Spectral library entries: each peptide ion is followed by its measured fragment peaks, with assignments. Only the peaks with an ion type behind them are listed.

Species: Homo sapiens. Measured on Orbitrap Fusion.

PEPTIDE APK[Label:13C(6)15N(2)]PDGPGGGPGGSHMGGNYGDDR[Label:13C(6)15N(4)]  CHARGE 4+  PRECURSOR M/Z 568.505
• 127.086  15.59% internal-GP-CO
• 136.075  68.51% imm Y
• 141.102  19.37% a2
• 155.081  11.05% internal-GP
• 169.096  10.83% b2
• 185.127  28.64% y1
• 213.086  12.98% internal-PD
• 234.169  45.02% internal-PK[Label:13C(6)15N(2)]
• 270.108  11.37% internal-PDG
• 300.154  95.70% y2
• 305.205  11.24% b3
• 364.694  11.27% b8++
• 415.179  9.70% y3
• 436.194  17.02% internal-PGGSH
• 472.202  35.94% y4
• 477.198  70.31% y14+++
• 556.296  11.65% b6-H2O
• 566.230  21.56% y10++
• 574.308  55.91% b6
• 635.266  11.73% y5
• 638.253  11.50% y12++
• 666.767  70.41% y13++
• 701.639  14.86% y22+++
• 715.293  83.20% y14++
• 728.375  11.38% b8
• 743.804  27.66% y15++
• 749.310  11.45% y6
• 772.313  31.69% y16++
• 785.404  8.81% b9
• 800.823  50.49% y17++
• 806.328  15.81% y7
• 842.424  35.55% b10
• 843.413  10.42% b10 isotope
• 863.350  100.00% y8
• 877.856  14.54% y19++
• 983.903  25.00% y21++
• 994.390  50.59% y9
Match confidence: 99%

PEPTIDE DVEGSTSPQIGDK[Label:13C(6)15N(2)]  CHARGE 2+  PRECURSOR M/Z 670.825
• 137.117  3.62% y1-H2O
• 155.126  4.72% y1
• 171.076  7.64% internal-ST-H2O
• 187.108  100.00% a2
• 189.087  3.95% internal-ST
• 215.102  33.76% b2
• 226.119  5.58% internal-PQ
• 270.151  3.09% y2
• 327.175  20.24% y3
• 339.204  4.04% internal-PQI
• 344.144  6.46% b3
• 401.164  4.43% b4
• 440.259  16.42% y4
• 511.251  6.16% internal-PQIGD
• 665.370  50.59% y6
• 752.402  25.68% y7
• 853.448  21.40% y8
• 940.480  14.51% y9
• 979.493  5.86% y10-H2O
• 997.502  44.04% y10
• 1108.531  7.70% y11-H2O
• 1126.543  24.52% y11
Match confidence: 99%

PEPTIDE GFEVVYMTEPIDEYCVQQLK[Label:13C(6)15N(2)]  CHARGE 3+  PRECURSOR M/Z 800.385
• 120.081  29.13% imm F
• 136.076  50.44% imm Y
• 155.127  16.11% y1
• 177.102  100.00% a2
• 183.149  46.66% internal-PI-CO
• 201.123  7.86% internal-EV-CO
• 205.097  74.32% b2
• 211.144  16.92% internal-PI
• 215.085  13.26% internal-MT-H2O
• 217.082  6.55% internal-DE-CO
• 229.118  13.23% internal-EV
• 231.098  12.72% internal-TE
• 233.095  7.39% internal-MT
• 235.144  10.27% internal-VY-CO
• 245.077  12.87% internal-DE
• 257.124  9.16% internal-QQ
• 263.139  15.83% internal-VY
• 267.116  19.48% internal-YM-CO
• 268.211  14.53% y2
• 295.111  15.32% internal-YM
• 326.171  33.98% internal-PID
• 334.140  84.03% b3
• 376.187  7.71% internal-FEV
• 378.149  17.83% internal-YMT-H2O
• 378.259  10.49% y3-H2O
• 379.244  11.35% y3-NH3
• 396.160  9.50% internal-YMT
• 396.270  19.71% y3
• 405.214  15.65% a4
• 433.209  64.16% b4
• 455.214  21.22% internal-EPID
• 459.200  8.72% internal-CVQQ
• 504.283  11.51% a5
• 506.317  11.02% y4-H2O
• 507.304  17.83% y4-NH3
• 524.329  29.27% y4
• 525.203  8.07% internal-YMTE
• 532.278  24.65% b5
• 618.281  7.98% internal-PIDEY
• 623.398  29.35% y5
• 672.342  46.26% y11++
• 695.340  12.05% b6
• 721.290  8.17% internal-PIDEYC
• 726.407  79.69% y6
• 889.469  64.75% y7
• 1000.502  6.80% y8-H2O
• 1018.512  31.74% y8
• 1038.463  7.39% b9-H2O
• 1116.522  7.26% y9-NH3
• 1133.539  93.51% y9
• 1246.623  16.06% y10
• 1343.675  84.38% y11
• 1573.765  7.90% y13
Match confidence: 99%

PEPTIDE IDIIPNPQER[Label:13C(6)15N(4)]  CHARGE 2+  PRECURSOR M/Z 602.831
• 185.127  3.05% y1
• 201.123  3.72% a2
• 212.103  3.10% internal-PN
• 229.118  14.72% b2
• 314.208  2.83% a3
• 342.202  24.39% b3
• 375.692  6.22% y6++
• 539.282  8.59% y4
• 653.324  3.06% y5
• 750.377  100.00% y6
• 863.460  9.83% y7
• 976.544  5.34% y8
• 1091.571  3.89% y9
Match confidence: 99%

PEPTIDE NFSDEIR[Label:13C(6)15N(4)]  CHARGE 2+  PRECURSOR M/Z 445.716
• 120.081  51.42% imm F
• 185.127  25.07% y1
• 234.123  61.43% a2
• 245.092  13.24% b2-NH3
• 262.119  6.39% b2
• 298.211  41.33% y2
• 332.110  9.12% internal-SDE
• 409.241  5.82% y3-H2O
• 427.253  30.66% y3
• 542.280  36.82% y4
• 611.298  7.49% y5-H2O
• 629.312  100.00% y5
Match confidence: 99%